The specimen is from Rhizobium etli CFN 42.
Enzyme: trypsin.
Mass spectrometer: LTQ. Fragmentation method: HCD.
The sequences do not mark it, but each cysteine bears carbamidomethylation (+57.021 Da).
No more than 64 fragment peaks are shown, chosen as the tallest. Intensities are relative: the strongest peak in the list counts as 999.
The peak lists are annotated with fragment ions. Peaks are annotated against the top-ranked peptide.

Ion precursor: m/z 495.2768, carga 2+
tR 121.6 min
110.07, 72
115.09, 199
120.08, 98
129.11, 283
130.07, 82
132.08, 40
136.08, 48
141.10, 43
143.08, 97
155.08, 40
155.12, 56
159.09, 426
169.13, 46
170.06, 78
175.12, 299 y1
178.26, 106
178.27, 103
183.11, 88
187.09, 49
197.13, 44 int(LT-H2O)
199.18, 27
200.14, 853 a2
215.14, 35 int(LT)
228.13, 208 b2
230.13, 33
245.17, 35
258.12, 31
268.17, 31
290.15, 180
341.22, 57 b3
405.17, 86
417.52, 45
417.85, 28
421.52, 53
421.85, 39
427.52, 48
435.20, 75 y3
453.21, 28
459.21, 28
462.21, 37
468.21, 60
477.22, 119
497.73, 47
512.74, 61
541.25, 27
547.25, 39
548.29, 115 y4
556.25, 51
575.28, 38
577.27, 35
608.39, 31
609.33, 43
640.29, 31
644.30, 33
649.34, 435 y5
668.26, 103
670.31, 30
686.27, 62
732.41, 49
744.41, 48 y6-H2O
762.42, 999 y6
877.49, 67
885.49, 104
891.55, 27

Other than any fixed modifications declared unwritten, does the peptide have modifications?
No.

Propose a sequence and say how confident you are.
  NILTLMER | 99%

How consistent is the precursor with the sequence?
The deviation from the calculated m/z of 495.2761 is +1.5 ppm.

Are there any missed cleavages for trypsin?
Zero missed sites.

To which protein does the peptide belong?
Beta-D-glucoside glucohydrolase (RHE_PD00043, Q8KKX3), residues 274 to 281.